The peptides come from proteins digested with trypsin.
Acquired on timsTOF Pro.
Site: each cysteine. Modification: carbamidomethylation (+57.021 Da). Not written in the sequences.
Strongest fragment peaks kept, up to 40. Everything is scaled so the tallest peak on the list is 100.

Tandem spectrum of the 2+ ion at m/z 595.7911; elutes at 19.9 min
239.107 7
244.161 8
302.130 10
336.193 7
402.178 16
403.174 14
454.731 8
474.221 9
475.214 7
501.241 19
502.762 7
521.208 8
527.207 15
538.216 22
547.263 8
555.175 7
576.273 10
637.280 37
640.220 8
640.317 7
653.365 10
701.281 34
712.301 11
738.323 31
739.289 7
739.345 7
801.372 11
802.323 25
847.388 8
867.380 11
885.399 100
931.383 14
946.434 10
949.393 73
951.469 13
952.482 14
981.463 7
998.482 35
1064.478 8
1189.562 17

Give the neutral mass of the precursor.
M = (m/z − 1.00728) × 2 = 1189.568 Da.

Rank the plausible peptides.
KIFTYDM[Oxidation]EK - 99%

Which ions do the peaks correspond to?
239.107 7 ?
244.161 8 ?
302.130 10 ?
336.193 7 ?
402.178 16 ?
403.174 14 ?
454.731 8 ?
474.221 9 y4-CH4SO
475.214 7 ?
501.241 19 ?
502.762 7 ?
521.208 8 ?
527.207 15 ?
538.216 22 y4
547.263 8 ?
555.175 7 int(YDM[Oxidation]E)
576.273 10 ?
637.280 37 y5-CH4SO
640.220 8 ?
640.317 7 ?
653.365 10 b5
701.281 34 y5
712.301 11 ?
738.323 31 ?
739.289 7 ?
739.345 7 ?
801.372 11 ?
802.323 25 y6
847.388 8 ?
867.380 11 ?
885.399 100 y7-CH4SO
931.383 14 y7-H2O
946.434 10 ?
949.393 73 y7
951.469 13 ?
952.482 14 ?
981.463 7 ?
998.482 35 y8-CH4SO
1064.478 8 ?
1189.562 17 ?